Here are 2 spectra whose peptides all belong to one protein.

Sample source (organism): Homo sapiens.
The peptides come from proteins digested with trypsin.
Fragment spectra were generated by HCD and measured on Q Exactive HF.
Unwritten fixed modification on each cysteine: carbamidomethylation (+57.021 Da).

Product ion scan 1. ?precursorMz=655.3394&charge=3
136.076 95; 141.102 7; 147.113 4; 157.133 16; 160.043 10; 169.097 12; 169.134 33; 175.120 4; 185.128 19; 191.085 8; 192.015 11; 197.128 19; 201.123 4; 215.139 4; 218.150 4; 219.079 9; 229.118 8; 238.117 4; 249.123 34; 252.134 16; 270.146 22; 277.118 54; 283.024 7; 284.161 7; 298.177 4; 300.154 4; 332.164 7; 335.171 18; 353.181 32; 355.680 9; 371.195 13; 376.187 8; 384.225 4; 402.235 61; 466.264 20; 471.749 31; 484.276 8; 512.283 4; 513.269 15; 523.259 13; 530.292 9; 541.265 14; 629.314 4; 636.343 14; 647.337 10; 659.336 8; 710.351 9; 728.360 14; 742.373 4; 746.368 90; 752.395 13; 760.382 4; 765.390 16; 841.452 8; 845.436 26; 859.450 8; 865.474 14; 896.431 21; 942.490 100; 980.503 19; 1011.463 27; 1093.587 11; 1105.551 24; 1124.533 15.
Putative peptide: FEVPATTIYPVSEQPSAK
Certainty: 99%
Labelled peaks: y(9)+ (942.490), imm Y (136.076), b(7)+ (746.368), y(4)+ (402.235), b(2)+ (277.118), a(2)+ (249.123), VP-CO internal (169.134), y(9)++ (471.749), y(8)+ (845.436), y(10)+ (1105.551), PAT internal (270.146), VP internal (197.128), PAT-H2O internal (252.134), y(5)-NH3+ (513.269), b(7)-H2O+ (728.360), PVSEQ internal (541.265), PATT internal (371.195), PA internal (169.097), PATTIY internal (647.337), y(5)+ (530.292), b(8)-H2O+ (841.452), PATTI internal (484.276), b(8)+ (859.450), EV internal (229.118), b(3)+ (376.187), y(6)+ (659.336), PA-CO internal (141.102), PVS internal (284.161), y(4)-H2O+ (384.225), y(5)-H2O+ (512.283), TI internal (215.139), y(2)-NH3+ (201.123), y(2)+ (218.150), y(1)+ (147.113)

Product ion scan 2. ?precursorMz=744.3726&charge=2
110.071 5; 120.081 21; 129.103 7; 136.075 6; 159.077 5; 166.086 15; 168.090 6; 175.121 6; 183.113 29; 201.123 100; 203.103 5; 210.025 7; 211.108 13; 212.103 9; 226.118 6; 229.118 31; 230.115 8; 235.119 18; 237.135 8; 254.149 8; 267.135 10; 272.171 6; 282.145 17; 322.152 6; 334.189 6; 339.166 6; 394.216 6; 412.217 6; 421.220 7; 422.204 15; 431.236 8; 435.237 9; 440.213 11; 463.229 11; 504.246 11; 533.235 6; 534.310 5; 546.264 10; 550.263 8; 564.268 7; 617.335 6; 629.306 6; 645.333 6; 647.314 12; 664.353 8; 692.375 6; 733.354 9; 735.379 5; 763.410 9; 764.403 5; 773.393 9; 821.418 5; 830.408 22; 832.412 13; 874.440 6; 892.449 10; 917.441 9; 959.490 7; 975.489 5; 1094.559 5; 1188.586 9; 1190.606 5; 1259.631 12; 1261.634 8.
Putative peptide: EVAGTLSPHVETTF
Certainty: 99%
Labelled peaks: a(2)+ (201.123), b(2)+ (229.118), y(7)+ (830.408), imm F (120.081), PH internal (235.119), b(3)-H2O+ (282.145), y(1)+ (166.086), b(2)-H2O+ (211.108), y(12)+ (1259.631), b(5)-H2O+ (440.213), PHVE internal (463.229), b(9)+ (892.449), y(2)+ (267.135), y(8)+ (917.441), y(6)+ (733.354), LSPH internal (435.237), AGT-H2O internal (212.103), y(11)+ (1188.586), AGT internal (230.115), HV internal (237.135), SPHV internal (421.220), PHV internal (334.189), SPH internal (322.152), b(9)-H2O+ (874.440), b(4)-H2O+ (339.166), TT internal (203.103), imm H (110.071), GT internal (159.077)

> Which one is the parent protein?
Versican core protein (VCAN, P13611).